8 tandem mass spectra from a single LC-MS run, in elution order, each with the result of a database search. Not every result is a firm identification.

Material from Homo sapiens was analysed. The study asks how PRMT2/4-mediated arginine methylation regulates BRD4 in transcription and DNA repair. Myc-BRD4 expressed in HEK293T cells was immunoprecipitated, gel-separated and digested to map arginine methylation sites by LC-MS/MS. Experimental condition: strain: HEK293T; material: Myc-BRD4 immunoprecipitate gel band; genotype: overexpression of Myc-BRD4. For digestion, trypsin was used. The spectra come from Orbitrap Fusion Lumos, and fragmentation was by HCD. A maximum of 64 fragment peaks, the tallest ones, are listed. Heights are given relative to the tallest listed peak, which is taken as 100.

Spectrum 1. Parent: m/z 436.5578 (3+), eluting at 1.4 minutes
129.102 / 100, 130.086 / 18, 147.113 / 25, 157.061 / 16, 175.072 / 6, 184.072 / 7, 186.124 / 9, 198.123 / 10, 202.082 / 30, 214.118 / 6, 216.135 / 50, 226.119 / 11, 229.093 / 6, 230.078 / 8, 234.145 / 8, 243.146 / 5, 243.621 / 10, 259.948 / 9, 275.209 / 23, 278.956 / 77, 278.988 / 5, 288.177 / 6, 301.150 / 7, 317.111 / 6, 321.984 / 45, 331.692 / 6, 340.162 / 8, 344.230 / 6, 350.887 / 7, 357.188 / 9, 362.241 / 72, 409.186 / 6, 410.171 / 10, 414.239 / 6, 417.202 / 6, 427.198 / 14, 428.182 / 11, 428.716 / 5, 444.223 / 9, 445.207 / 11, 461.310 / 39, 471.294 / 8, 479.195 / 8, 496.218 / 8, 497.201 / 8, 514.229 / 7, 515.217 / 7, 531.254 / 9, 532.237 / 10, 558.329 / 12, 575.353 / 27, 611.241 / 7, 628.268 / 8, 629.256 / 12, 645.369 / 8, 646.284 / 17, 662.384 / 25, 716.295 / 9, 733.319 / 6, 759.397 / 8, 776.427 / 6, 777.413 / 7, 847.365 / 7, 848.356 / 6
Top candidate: KNNSSN[Deamidated]SNVSKK
Conf.: 50%
Not ruled out: KNN[Deamidated]SSNSNVSKK (confidence 25%)
These differ only in where the modification sits.
Observed mass: 1306.652 Da
Matched peaks, assuming the first: y1-H2O = 129.102; y3 = 362.241; internal SK = 216.135; y4 = 461.310; internal NS = 202.082; y5 = 575.353; y1 = 147.113; y6 = 662.384; y2 = 275.209; y1-NH3 = 130.086; b6 = 646.284; internal SS-H2O = 157.061; b4-NH3 = 427.198; b6-NH3 = 629.256; y5-NH3 = 558.329; b2-NH3 = 226.119; internal SK-H2O = 198.123; internal NV-CO = 186.124; b7-NH3 = 716.295; b3 = 357.188; b4 = 444.223; b5 = 531.254; y7-H2O = 759.397; b3-NH3 = 340.162; b6-H2O = 628.268; b5-NH3 = 514.229; internal NS-H2O = 184.072; internal SNV = 301.150; y7 = 777.413; b8 = 847.365; y6 2+ = 331.692; b7 = 733.319; internal N[Deamidated]SN = 317.111; internal SS = 175.072; y5 2+ = 288.177; internal NV = 214.118; internal NN = 229.093; y3-H2O = 344.230; b2 = 243.146

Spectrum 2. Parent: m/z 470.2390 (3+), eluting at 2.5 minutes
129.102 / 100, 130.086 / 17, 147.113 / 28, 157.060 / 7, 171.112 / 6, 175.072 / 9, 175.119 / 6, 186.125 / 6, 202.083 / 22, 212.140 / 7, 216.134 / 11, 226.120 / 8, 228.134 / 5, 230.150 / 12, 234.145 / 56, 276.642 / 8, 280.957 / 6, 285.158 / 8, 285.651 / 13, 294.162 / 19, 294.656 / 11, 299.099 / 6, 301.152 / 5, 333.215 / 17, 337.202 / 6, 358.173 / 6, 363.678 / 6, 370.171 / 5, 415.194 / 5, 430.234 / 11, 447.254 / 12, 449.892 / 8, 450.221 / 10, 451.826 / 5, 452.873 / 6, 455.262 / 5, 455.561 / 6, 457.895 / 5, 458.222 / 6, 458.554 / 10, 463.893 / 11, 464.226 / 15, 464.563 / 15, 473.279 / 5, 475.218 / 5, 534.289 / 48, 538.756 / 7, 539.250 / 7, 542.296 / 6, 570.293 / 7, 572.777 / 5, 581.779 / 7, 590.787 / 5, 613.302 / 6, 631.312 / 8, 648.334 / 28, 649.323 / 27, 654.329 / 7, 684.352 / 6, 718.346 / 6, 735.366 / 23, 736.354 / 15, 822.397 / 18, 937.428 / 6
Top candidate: TKKNN[Deamidated]SSNSNVSK
Conf.: 55%
Not ruled out: TKKN[Deamidated]NSSNSNVSK (confidence 40%)
These differ only in where the modification sits.
Observed mass: 1407.695 Da
Matched peaks, assuming the first: y1-H2O = 129.102; y2 = 234.145; y5 = 534.289; y6 = 648.334; y1 = 147.113; y7 = 735.366; internal SN = 202.083; b5 2+ = 294.162; y8 = 822.397; y3 = 333.215; y1-NH3 = 130.086; prec-NH3 3+ = 464.563; b5-NH3 2+ = 285.651; y4 = 447.254; b2 = 230.150; y2-H2O = 216.134; y4-NH3 = 430.234; internal SS = 175.072; b5-H2O 2+ = 285.158; y6-NH3 = 631.312; b10 2+ = 538.756; b5-NH3 = 570.293; internal SS-H2O = 157.060; y12 2+ = 654.329; b2-H2O = 212.140; y9 = 937.428; b3-NH3 2+ = 171.112; internal KNN[Deamidated] = 358.173; b4-NH3 = 455.262; internal SNV = 301.152; b4-NH3 2+ = 228.134; internal NSNV = 415.194

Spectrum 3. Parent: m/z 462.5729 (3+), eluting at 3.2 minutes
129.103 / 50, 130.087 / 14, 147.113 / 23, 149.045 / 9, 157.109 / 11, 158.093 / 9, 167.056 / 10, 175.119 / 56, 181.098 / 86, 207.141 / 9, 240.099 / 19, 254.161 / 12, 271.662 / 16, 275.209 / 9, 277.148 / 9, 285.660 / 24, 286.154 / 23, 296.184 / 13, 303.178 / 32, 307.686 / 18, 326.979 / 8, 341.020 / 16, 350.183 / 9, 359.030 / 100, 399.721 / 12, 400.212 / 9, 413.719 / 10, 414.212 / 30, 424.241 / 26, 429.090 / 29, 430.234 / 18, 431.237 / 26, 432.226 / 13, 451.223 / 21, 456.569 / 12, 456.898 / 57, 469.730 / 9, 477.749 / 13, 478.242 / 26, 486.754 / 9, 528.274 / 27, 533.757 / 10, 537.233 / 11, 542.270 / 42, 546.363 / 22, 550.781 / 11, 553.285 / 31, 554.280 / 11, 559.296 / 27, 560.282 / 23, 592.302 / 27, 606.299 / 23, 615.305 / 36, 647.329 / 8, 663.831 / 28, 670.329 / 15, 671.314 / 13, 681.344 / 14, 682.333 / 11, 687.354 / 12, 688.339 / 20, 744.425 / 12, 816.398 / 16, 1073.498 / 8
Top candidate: RRQEQQQ[Deamidated]QQR
Conf.: 60%
Not ruled out: RRQEQQQQ[Deamidated]QR (confidence 25%); RRQEQ[Deamidated]QQQQR (confidence 10%)
These differ only in where the modification sits.
Observed mass: 1384.697 Da
Matched peaks, assuming the first: prec-NH3 3+ = 456.898; y1 = 175.119; b8 2+ = 542.270; y9 2+ = 615.305; y2 = 303.178; b4-NH3 = 553.285; y3-NH3 = 414.212; b3-NH3 = 424.241; b7 2+ = 478.242; y3 = 431.237; b4 2+ = 285.660; y4 = 560.282; y2-NH3 = 286.154; b9 2+ = 606.299; y5 = 688.339; y6 = 816.398; b5-NH3 = 681.344; b2-NH3 = 296.184; y5-NH3 = 671.314; prec-H2O 3+ = 456.569; b2 2+ = 157.109; b8-NH3 2+ = 533.757; b6 2+ = 413.719; b7-NH3 2+ = 469.730; y1-NH3 = 158.093; b4-NH3 2+ = 277.148; y8 = 1073.498

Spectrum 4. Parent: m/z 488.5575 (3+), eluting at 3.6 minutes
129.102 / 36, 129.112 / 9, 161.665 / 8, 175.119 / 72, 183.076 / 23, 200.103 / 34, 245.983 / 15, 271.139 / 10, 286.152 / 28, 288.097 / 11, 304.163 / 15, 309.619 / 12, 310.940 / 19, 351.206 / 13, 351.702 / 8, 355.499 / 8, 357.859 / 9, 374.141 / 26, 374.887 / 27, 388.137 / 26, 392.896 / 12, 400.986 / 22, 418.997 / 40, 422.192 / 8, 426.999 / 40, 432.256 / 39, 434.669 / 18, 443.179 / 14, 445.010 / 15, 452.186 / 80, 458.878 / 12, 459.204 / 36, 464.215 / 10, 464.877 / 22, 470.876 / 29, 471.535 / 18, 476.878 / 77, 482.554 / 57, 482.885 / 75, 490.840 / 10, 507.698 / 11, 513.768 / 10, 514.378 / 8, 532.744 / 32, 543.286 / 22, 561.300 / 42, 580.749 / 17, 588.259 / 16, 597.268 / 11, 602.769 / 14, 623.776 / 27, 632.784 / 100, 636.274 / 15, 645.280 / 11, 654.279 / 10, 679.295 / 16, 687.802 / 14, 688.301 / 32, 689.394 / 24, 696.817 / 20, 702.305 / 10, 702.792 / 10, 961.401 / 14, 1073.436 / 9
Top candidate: AQAEHAEKEKER with a calcium ion in place of two protons (+37.947 Da); the site is not settled
Conf.: 90%
Not ruled out: n/a
Observed mass: 1462.651 Da
Matched peaks: y10 2+ = 632.784; b8 2+ = 452.186; prec-NH3 3+ = 482.885; y1 = 175.119; prec-H2O 3+ = 482.554; y4 = 561.300; y3 = 432.256; b2 = 200.103; y8 2+ = 532.744; y11-NH3 2+ = 688.301; y2-H2O = 286.152; y10-H2O 2+ = 623.776; b7 2+ = 388.137; y5 = 689.394; b2-NH3 = 183.076; y4-H2O = 543.286; y11 3+ = 464.877; y11 2+ = 696.817; b10 2+ = 580.749; y9-H2O 2+ = 588.259; b11-H2O 2+ = 636.274; y2 = 304.163; b8-H2O 2+ = 443.179; y11-H2O 2+ = 687.802; y9 2+ = 597.268; b9-H2O 2+ = 507.698; b11 2+ = 645.280; b3 = 271.139; y7 2+ = 464.215; Imm-R = 129.112; y10 3+ = 422.192

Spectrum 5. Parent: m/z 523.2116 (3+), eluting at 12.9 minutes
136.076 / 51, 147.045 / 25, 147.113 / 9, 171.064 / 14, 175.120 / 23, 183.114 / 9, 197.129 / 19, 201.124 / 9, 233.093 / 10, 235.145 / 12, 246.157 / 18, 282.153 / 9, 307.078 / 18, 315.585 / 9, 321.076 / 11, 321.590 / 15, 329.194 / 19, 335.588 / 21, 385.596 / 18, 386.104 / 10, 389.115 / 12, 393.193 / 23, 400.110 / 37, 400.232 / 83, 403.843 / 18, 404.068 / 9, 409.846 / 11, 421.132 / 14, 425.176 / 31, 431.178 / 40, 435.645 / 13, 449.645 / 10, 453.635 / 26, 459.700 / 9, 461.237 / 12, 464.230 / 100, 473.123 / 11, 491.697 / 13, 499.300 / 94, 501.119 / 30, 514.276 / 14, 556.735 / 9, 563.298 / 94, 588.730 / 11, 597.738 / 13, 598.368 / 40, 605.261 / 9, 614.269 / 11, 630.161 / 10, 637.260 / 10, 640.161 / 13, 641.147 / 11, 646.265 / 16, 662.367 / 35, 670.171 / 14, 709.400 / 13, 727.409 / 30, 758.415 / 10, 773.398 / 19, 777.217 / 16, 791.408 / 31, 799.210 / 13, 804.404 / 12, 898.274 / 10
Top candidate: YNPPDHEVVAM[Oxidation]AR plus an iron(III) ion in place of three protons (+52.911 Da), site not determined
Conf.: 90%
Not ruled out: n/a
Observed mass: 1566.613 Da
Matched peaks: y4 = 464.230; y5 = 563.298; y5-CH4SO = 499.300; y4-CH4SO = 400.232; Imm-Y = 136.076; y6-CH4SO = 598.368; y6 = 662.367; y7 = 791.408; y7-CH4SO = 727.409; b7 2+ = 453.635; y1 = 175.120; y3 = 393.193; y3-CH4SO = 329.194; y7-H2O = 773.398; y2 = 246.157; b6 = 777.217; b5 = 640.161; b6 2+ = 389.115; y5 2+ = 282.153

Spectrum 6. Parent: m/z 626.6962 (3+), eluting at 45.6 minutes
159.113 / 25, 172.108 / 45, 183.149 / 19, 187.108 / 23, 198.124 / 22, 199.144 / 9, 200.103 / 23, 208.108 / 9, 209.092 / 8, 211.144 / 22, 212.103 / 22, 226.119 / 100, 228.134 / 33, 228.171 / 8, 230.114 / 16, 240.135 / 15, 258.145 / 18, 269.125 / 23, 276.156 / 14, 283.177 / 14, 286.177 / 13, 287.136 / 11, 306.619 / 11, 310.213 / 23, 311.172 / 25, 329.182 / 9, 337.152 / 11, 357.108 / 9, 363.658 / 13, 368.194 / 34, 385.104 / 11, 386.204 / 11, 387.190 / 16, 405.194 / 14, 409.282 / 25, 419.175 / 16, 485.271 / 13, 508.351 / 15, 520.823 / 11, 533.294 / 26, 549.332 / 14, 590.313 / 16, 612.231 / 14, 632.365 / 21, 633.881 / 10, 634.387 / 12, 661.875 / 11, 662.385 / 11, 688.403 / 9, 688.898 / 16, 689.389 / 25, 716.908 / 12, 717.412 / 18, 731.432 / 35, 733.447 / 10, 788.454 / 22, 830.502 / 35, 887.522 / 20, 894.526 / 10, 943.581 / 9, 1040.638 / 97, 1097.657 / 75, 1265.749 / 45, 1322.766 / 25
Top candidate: [Carbamidomethyl]-AASVVQPQPLVVVKEEK
Conf.: 70%
Not ruled out: n/a
Observed mass: 1877.067 Da
Matched peaks: y9 = 1040.638; a2 = 172.108; y11 = 1265.749; y7 = 830.502; y6 = 731.432; b4-H2O = 368.194; y4 = 533.294; internal PLVV = 409.282; b2 = 200.103; internal PLV = 310.213; b3-H2O = 269.125; y5 = 632.365; y2-H2O = 258.145; y3-H2O = 387.190; y12-NH3 2+ = 688.898; internal PLVVV = 508.351; y2 = 276.156; y3 = 405.194; internal SVV = 286.177; b5 = 485.271; b4 = 386.204; y9 2+ = 520.823; b3 = 287.136; y8 = 943.581; y12-H2O 2+ = 688.403

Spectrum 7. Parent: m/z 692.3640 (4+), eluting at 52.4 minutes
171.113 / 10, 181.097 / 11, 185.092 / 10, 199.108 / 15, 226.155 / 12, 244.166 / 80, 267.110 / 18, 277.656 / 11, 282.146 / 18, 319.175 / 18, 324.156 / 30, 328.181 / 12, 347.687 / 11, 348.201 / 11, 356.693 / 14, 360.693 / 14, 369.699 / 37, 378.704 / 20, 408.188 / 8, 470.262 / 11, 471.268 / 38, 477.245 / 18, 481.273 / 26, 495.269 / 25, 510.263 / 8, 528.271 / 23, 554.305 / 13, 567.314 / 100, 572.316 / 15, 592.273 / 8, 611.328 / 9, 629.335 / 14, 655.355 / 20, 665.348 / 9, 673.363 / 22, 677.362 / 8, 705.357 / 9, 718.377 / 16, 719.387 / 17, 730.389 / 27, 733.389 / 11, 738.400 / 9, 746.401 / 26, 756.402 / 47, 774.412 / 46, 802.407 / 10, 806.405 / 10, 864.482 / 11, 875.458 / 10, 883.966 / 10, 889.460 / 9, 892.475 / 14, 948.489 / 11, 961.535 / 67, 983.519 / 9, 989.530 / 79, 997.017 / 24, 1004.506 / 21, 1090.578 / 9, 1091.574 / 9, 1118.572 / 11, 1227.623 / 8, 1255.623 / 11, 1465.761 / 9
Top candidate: RKADTTTPTTIDPIHEPPS[Formyl]LPPEPK
Conf.: 75%
Not ruled out: RKADTTTPT[Formyl]TIDPIHEPPSLPPEPK (confidence 10%)
These differ only in where the modification sits.
Observed mass: 2765.427 Da
Matched peaks, assuming the first: y5 = 567.314; y2 = 244.166; y9 = 989.530; b14 2+ = 756.402; b7 = 774.412; b4 = 471.268; internal EPP = 324.156; y9 2+ = 495.269; y18 2+ = 997.017; b6 = 673.363; b7-H2O 2+ = 378.704; b6-H2O = 655.355; internal PIHE = 477.245; internal HE = 267.110; b5 = 572.316; internal TP = 199.108; y8 = 892.475; b5-H2O = 554.305; b6-H2O 2+ = 328.181; y2-H2O = 226.155; internal TP-H2O = 181.097; y4 = 470.262; y13 2+ = 733.389; internal PIH = 348.201; y11 = 1255.623; y17 2+ = 948.489; y10 = 1118.572; b5-H2O 2+ = 277.656; internal TP-CO = 171.113; y8-NH3 = 875.458; y13 = 1465.761; b16 2+ = 889.460

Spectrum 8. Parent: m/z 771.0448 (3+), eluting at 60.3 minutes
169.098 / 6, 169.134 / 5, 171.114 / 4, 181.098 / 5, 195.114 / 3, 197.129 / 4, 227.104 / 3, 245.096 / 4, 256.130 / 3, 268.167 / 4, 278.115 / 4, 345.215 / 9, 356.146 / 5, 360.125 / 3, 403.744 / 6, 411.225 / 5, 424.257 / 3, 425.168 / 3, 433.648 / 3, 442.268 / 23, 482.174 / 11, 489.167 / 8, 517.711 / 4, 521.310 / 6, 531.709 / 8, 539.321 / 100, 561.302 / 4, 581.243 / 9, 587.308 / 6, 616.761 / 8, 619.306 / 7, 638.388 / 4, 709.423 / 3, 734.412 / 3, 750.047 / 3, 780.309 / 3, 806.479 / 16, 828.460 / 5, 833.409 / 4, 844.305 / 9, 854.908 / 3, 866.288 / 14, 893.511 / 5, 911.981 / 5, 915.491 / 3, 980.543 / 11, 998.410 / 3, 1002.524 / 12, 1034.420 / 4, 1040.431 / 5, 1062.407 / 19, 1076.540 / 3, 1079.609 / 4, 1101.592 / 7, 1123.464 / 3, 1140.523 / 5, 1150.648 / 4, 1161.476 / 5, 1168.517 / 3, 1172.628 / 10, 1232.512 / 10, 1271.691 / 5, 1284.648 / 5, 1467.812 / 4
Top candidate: none found
Observed mass: 2310.113 Da